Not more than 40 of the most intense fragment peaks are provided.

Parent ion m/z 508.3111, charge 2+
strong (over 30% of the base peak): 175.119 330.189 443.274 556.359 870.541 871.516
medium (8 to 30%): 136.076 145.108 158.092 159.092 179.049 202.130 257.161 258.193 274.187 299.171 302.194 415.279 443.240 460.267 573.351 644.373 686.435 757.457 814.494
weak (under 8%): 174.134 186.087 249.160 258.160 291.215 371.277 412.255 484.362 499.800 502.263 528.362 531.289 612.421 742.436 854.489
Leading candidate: (itraq4)-GQILWVR
Confidence: 0.99
Mods: an iTRAQ 4-plex tag on the N-terminus
Elemental formula: C45[13C]3H78N13[15N]O10
Calculated monoisotopic mass: 1014.6096 Da
Precursor error: -2.0 ppm
Matched intensity: 57%
Backbone bonds with an ion: 6 of 6
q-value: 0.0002
Source protein: Plasma membrane calcium-transporting ATPase 4 (Atp2b4, Q6Q477)
Position in protein: 1090-1096
Species: Mus musculus
Stretches of unproven order: none
Peak assignments: 175.119 = y1; 443.274 = b3; 556.359 = b4; 330.189 = b2; 274.187 = y2; 573.351 = y4; 159.092 = immonium W; 686.435 = y5; 814.494 = y6; 257.161 = y2-17; 145.108 = intact tag; 158.092 = y1-17; 415.279 = a3; 460.267 = y3; 202.130 = b1; 443.240 = y3-17; 302.194 = a2; 174.134 = a1; 742.436 = b5; 499.800 = precursor-17(2+); 528.362 = a4

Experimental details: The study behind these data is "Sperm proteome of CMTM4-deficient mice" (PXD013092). The sample under study is from Mus musculus. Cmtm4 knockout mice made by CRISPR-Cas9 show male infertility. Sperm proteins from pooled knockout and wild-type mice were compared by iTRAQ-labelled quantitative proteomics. Recorded for this sample: material: sperm; itraq mix: Cmtm4 knockout and wild type. Proteins were subjected to digestion with trypsin. The peptides were measured on Q Exactive.